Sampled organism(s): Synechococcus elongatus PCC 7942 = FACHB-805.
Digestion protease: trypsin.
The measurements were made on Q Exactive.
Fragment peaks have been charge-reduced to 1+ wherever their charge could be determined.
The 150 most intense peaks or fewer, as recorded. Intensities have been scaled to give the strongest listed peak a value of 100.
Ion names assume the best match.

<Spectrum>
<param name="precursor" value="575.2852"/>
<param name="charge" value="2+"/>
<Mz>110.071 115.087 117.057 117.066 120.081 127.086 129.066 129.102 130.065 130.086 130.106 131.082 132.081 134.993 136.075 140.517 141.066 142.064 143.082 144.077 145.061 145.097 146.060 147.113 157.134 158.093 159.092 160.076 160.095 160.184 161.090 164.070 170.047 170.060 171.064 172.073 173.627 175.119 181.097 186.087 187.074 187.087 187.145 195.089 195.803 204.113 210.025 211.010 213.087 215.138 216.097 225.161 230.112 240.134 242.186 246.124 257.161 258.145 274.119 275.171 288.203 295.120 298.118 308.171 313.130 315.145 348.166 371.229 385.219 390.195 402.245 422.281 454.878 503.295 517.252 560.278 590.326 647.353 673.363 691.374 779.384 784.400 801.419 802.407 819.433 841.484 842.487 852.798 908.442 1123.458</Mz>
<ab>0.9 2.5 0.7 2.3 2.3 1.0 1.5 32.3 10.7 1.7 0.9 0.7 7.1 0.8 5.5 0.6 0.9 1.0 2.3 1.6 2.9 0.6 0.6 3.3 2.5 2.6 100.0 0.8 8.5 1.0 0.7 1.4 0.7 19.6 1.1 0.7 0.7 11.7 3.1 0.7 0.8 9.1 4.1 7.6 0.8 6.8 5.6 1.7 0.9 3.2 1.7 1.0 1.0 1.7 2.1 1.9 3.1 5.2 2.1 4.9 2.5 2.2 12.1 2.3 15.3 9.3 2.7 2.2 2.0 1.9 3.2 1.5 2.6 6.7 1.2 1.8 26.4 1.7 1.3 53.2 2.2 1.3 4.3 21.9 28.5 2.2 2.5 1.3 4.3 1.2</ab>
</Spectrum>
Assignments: 175.119 [y1] | 288.203 [y2] | 402.245 [y3] | 503.295 [y4] | 590.326 [y5] | 691.374 [y6] | 819.433 [y7] | 145.061 [b2] | 158.093 [y1-NH3] | 385.219 [y3-NH3] | 673.363 [y6-H2O] | 801.419 [y7-H2O] | 802.407 [y7-NH3] | 313.130 [b3-H2O] | 117.066 [a2] | 216.097 [TN internal] | 230.112 [QT internal] | 246.124 [SW-CO internal] | 274.119 [SW internal] | 315.145 [WQ internal] | 159.092 [imm(W)] | 160.095 [imm(W) isotope]
Top hit: GSWQTSTNIR
Confidence in the match: 0.99
Monoisotopic mass: 1148.5574 Da; Matched intensity: 59%